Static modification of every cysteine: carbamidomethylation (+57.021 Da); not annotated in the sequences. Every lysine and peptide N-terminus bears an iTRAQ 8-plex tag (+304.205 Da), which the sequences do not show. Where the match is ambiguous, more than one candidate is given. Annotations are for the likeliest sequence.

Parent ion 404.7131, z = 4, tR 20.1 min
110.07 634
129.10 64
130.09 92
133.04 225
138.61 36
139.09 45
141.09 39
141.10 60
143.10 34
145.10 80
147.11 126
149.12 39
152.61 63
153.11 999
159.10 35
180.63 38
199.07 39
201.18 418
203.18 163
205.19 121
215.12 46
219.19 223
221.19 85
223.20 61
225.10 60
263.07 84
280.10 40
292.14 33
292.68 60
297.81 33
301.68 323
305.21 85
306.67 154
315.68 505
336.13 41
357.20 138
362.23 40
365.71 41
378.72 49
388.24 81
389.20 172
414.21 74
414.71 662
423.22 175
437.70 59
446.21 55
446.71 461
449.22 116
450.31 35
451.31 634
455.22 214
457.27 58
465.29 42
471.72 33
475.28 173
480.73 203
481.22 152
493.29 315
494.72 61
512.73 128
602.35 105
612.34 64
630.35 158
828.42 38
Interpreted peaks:
451.31	y1
493.29	b2
630.35	b3
315.68	b3²⁺
389.20	b4²⁺
446.71	b5²⁺
475.28	b2-H2O
612.34	b3-H2O
306.67	b3-H2O²⁺
828.42	b5-CH4SO
437.70	b5-H2O²⁺
465.29	a2
602.35	a3
110.07	immonium H
133.04	immonium C(cam)
305.21	cleaved tag
Likeliest peptide: TSHM[Oxidation]DCIK - very strong, 98%
PTMs: oxidation on M4
Calculated mass: 1614.8319 Da
Mass error: -5.3 ppm
Matched intensity: 39%
Backbone bonds with an ion: 5 of 7
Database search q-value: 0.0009
Order not shown by the fragments: T1-S2, C6-I7

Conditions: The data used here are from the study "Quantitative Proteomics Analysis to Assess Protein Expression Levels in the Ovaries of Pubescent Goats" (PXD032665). Taxonomy: Capra hircus. Sample details: strain: Anhui white goat; material: ovary; itraq mix: prepubertal and pubertal ovaries. The proteins had been digested by trypsin. Measured on Q Exactive HF.